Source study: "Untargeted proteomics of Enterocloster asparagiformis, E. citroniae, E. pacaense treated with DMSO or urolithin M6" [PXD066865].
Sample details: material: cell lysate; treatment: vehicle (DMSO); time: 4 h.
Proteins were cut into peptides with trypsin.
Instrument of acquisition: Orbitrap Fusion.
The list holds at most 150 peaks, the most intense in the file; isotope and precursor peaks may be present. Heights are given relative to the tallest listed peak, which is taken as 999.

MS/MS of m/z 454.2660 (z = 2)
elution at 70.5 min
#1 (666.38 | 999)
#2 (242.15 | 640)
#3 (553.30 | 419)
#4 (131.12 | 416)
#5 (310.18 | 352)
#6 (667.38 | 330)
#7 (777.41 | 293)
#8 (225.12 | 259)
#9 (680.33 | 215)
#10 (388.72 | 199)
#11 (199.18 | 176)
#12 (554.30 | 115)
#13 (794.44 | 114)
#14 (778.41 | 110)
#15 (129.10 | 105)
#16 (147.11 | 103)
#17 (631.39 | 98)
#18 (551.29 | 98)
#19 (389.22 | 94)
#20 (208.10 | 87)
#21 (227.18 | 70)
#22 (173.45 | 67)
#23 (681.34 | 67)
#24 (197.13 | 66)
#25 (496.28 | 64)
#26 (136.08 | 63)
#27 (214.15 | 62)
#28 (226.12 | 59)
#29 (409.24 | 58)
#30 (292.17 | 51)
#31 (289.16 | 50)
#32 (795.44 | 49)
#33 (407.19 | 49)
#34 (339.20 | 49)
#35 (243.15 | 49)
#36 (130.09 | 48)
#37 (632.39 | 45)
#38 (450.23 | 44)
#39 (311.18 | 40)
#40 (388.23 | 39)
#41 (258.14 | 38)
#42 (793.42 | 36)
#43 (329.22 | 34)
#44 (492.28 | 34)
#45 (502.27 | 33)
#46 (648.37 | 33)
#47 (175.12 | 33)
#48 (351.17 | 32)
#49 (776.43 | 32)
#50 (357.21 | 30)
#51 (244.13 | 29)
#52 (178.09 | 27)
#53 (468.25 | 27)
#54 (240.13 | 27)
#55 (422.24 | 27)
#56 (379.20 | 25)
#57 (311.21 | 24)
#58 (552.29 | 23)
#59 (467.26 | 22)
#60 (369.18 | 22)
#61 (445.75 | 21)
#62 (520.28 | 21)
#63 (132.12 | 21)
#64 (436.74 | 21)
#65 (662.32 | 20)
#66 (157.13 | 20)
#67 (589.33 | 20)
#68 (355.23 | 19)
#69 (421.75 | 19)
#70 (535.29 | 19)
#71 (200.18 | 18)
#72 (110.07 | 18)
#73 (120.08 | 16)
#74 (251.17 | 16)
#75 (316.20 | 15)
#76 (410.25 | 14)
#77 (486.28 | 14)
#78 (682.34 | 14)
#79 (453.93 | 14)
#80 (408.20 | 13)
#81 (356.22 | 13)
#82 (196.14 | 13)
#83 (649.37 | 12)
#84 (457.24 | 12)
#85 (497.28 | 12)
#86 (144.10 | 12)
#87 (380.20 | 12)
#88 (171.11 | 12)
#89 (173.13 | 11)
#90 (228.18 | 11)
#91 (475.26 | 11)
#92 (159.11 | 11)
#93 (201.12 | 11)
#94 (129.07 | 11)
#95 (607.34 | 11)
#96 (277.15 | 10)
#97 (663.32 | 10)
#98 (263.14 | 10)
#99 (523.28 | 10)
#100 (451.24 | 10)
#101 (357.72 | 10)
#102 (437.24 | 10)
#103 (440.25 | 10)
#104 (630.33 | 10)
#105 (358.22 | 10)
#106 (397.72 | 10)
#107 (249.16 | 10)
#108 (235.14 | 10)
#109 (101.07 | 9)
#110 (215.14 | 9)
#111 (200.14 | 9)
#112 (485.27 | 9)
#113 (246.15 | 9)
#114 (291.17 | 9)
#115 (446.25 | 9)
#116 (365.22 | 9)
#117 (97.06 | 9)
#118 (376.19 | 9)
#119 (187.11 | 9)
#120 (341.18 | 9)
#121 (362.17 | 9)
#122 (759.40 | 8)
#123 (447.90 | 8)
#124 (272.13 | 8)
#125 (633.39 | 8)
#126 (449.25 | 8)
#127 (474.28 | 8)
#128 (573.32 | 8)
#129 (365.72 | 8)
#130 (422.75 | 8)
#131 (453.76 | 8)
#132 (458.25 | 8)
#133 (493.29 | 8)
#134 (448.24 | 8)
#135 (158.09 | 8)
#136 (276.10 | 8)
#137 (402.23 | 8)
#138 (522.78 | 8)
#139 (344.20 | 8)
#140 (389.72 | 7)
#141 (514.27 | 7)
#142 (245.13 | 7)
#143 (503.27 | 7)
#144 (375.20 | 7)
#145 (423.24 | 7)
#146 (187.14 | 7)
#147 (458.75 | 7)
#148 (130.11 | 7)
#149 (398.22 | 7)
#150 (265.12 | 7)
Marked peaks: y1 = 147.11, y2 = 310.18, y3 = 409.24, y4 = 496.28, y5 = 553.30, y5^2 = 277.15, y6 = 666.38, y7 = 794.44, y7^2 = 397.72, b2 = 242.15, b3 = 355.23, y1-H2O = 129.10, y1-NH3 = 130.09, y2-H2O = 292.17, y5-H2O = 535.29, y6-H2O = 648.37, y7-H2O = 776.43, y7-NH3 = 777.41, y7-H2O^2 = 388.72, b2-NH3 = 225.12, a2 = 214.15, precursor-NH3^2 = 445.75, int SV-CO = 159.11, int IG = 171.11, int SV = 187.11, int GSV-H2O = 226.12, int VY-CO = 235.14, int IGS-H2O = 240.13, int GSV = 244.13, int IGS = 258.14, int VY = 263.14, int IGSV = 357.21, int GSVY = 407.19, immonium Q = 101.07, immonium Y = 136.08, y1-H2O isotope = 130.11, b2 isotope = 243.15, y2 isotope = 311.18, int IGSV isotope = 358.22, y7-H2O^2 isotope = 389.22, y7^2 isotope = 398.22, int GSVY isotope = 408.20, y3 isotope = 410.25, precursor-NH3^2 isotope = 446.25, y4 isotope = 497.28, y5 isotope = 554.30, y6-H2O isotope = 649.37, y6 isotope = 667.38, y7-NH3 isotope = 778.41, y7 isotope = 795.44
Candidate peptides:
1. LQIGSVYK, confident
Modifications: none; Elemental formula: C42H70N10O12; Error: -0.0 ppm; Source protein: DUF2291 domain-containing protein (WMQ36_02010, A0ABV1D1X2); Protein positions: 133-140